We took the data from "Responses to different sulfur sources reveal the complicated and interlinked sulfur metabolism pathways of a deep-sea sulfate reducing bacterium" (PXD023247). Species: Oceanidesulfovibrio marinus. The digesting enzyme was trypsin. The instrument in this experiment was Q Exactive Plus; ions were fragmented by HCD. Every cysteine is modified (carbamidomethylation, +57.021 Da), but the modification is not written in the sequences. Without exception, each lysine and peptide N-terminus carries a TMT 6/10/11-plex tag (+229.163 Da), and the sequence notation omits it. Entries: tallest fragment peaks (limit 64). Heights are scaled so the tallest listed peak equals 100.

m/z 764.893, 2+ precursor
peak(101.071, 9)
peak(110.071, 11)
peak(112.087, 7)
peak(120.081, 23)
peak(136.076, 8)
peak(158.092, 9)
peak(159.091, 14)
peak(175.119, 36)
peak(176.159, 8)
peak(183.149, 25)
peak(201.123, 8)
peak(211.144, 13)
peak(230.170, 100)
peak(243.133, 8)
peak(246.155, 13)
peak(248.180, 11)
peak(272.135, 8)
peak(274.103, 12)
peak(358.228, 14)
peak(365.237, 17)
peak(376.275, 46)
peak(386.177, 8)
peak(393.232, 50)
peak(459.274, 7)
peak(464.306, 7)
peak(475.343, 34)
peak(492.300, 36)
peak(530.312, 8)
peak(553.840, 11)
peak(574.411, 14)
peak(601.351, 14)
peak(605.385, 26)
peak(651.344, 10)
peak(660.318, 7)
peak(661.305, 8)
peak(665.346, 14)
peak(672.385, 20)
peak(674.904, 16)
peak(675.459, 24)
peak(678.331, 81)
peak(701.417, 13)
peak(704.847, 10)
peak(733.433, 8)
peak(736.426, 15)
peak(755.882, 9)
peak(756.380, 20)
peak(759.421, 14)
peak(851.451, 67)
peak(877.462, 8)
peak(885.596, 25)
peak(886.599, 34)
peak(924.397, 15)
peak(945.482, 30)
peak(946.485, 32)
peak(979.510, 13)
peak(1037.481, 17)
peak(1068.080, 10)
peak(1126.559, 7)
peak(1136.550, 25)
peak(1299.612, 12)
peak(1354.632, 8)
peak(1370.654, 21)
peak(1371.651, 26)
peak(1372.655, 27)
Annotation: [(175.119, "y1"), (678.331, "y5"), (924.397, "y7"), (1037.481, "y8"), (1136.550, "y9"), (393.232, "b1"), (492.300, "b2"), (605.385, "b3"), (736.426, "b4"), (851.451, "b5"), (979.510, "b6"), (158.092, "y1-NH3"), (272.135, "y2-NH3"), (386.177, "y3-NH3"), (661.305, "y5-NH3"), (365.237, "a1"), (464.306, "a2"), (755.882, "precursor-H2O²⁺"), (756.380, "precursor-NH3²⁺"), (101.071, "immonium Q"), (112.087, "immonium R-NH3"), (120.081, "immonium F"), (136.076, "immonium Y"), (230.170, "intact tag")]
Call: YVLMDQFNNR - confident, 99%
PTMs: only the fixed ones | Chemical formula: C65[13C]4H106N17[15N]O19S | Theoretical neutral mass: 1527.7707 Da | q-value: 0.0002 | Measured neutral mass: 1527.771 Da | Order taken from the database: F7-N9